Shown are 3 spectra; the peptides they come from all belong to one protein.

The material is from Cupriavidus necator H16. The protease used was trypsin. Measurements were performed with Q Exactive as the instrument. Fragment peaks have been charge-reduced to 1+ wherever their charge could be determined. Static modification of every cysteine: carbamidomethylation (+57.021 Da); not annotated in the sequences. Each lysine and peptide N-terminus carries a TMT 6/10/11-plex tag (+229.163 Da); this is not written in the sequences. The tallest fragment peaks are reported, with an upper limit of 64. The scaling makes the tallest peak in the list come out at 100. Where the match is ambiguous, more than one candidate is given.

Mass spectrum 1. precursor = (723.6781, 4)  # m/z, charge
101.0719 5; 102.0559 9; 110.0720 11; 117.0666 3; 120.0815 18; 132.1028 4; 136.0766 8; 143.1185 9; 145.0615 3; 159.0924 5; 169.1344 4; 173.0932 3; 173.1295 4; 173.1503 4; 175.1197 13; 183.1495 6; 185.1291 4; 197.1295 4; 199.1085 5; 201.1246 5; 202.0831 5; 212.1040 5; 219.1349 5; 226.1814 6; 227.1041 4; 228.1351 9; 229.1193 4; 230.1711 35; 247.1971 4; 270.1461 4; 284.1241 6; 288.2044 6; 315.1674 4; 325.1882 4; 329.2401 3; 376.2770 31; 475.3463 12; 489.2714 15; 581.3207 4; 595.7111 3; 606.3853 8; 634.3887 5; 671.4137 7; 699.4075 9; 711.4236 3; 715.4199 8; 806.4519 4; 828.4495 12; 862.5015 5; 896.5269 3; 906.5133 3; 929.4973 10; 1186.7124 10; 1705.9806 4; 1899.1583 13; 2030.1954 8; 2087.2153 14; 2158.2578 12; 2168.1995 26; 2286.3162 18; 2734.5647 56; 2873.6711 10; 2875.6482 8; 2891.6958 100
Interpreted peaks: {"101.0719": "Imm-Q", "102.0559": "Imm-E", "230.1711": "cleaved tag", "376.2770": "y1+", "475.3463": "y2+", "595.7111": "b9+++", "606.3853": "y3+", "715.4199": "internal ELKD", "806.4519": "b15+++", "862.5015": "y6+", "1186.7124": "b6+", "1705.9806": "y11+", "1899.1583": "b10+", "2030.1954": "b11+", "2087.2153": "b12+", "2158.2578": "b13+", "2286.3162": "b14+", "2891.6958": "precursor+"}
Match: EIELKDKLQNMGAQMVK
Match probability: 0.99
Other possibilities: none close

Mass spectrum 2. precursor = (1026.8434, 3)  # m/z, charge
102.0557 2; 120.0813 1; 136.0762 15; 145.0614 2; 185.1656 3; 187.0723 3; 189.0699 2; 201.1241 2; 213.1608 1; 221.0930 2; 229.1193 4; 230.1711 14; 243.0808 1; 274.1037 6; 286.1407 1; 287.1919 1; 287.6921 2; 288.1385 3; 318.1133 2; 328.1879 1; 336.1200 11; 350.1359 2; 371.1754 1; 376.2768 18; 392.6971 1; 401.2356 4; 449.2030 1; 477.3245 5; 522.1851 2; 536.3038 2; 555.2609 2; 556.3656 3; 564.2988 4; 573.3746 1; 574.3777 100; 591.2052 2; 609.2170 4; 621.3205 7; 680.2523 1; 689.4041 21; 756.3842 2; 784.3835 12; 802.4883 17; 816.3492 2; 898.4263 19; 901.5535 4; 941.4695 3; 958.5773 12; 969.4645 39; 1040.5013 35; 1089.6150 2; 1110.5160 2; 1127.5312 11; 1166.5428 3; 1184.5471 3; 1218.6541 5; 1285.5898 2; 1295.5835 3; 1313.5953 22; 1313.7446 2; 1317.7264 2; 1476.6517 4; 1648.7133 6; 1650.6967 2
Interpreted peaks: {"102.0557": "Imm-E", "136.0762": "Imm-Y", "145.0614": "internal SG", "185.1656": "internal LV-CO", "187.0723": "internal GE", "189.0699": "internal MG", "201.1241": "internal DL-CO", "213.1608": "internal LV", "221.0930": "internal YG", "229.1193": "internal DL", "230.1711": "cleaved tag", "274.1037": "internal SGE", "286.1407": "internal GDL", "287.1919": "b1+", "287.6921": "y3++", "288.1385": "internal MGV", "318.1133": "internal EMG", "328.1879": "internal DLV", "336.1200": "internal YGD", "350.1359": "internal GEY", "376.2768": "y1+", "401.2356": "b2+", "449.2030": "internal YGDL", "477.3245": "y2+", "536.3038": "a3+", "556.3656": "y3-H2O+", "564.2988": "b3+", "574.3777": "y3+", "621.3205": "b4+", "689.4041": "y4+", "756.3842": "a5+", "784.3835": "b5+", "802.4883": "y5+", "898.4263": "b6+", "901.5535": "y6+", "941.4695": "a7+", "958.5773": "y7+", "969.4645": "b7+", "1040.5013": "b8+", "1089.6150": "y8+", "1110.5160": "b9-NH3+", "1127.5312": "b9+", "1166.5428": "b10-H2O+", "1184.5471": "b10+", "1218.6541": "y9+", "1295.5835": "b11-H2O+", "1313.5953": "b11+", "1317.7264": "y10+", "1476.6517": "b12+", "1648.7133": "b14+"}
Match: GNYGYNAASGEYGDLVEMGVLDPTK
Match probability: 0.99
Other possibilities: none close

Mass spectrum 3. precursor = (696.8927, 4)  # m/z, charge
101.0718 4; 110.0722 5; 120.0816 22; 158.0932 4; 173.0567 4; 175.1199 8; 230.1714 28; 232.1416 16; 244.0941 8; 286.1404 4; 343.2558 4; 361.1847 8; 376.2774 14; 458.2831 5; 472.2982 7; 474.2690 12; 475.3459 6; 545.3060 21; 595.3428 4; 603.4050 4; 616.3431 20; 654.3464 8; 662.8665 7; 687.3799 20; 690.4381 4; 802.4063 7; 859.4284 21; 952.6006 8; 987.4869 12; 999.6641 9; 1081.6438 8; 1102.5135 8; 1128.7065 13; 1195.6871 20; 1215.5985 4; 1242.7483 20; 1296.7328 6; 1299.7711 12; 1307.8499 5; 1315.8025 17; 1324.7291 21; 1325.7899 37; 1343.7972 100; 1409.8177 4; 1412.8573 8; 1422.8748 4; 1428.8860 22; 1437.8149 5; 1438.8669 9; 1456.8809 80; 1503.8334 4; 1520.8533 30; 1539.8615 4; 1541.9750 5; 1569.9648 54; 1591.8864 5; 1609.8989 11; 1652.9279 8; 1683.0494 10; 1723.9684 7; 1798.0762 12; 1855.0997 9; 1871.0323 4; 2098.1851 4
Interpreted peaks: {"158.0932": "y1-NH3+", "173.0567": "internal DG", "175.1199": "y1+", "230.1714": "cleaved tag", "232.1416": "y2+", "244.0941": "internal EN", "286.1404": "internal IDG", "343.2558": "b1+", "361.1847": "y3+", "472.2982": "b2+", "474.2690": "y4+", "545.3060": "y5+", "616.3431": "y6+", "687.3799": "y7+", "802.4063": "y8+", "859.4284": "y9+", "987.4869": "y11+", "999.6641": "b5+", "1102.5135": "y12+", "1128.7065": "b6+", "1215.5985": "y13+", "1242.7483": "b7+", "1296.7328": "b22-H2O++", "1315.8025": "a8+", "1325.7899": "b8-H2O+", "1343.7972": "b8+", "1428.8860": "a9+", "1438.8669": "b9-H2O+", "1456.8809": "b9+", "1541.9750": "a10+", "1569.9648": "b10+", "1683.0494": "b11+", "1798.0762": "b12+", "1855.0997": "b13+", "2098.1851": "b16+"}
Match: IEIGKENTIIIDGAGDAAAIEGR
Match probability: 0.99
Other possibilities: none close

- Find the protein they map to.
  Chaperonin GroEL (groEL, Q0KDR7).

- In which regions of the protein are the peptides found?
  EIELKDKLQNMGAQMVK (59-75), IEIGKENTIIIDGAGDAAAIEGR (323-345), GNYGYNAASGEYGDLVEMGVLDPTK (474-498).

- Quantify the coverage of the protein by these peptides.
  covered=65; length=547 residues; coverage=12%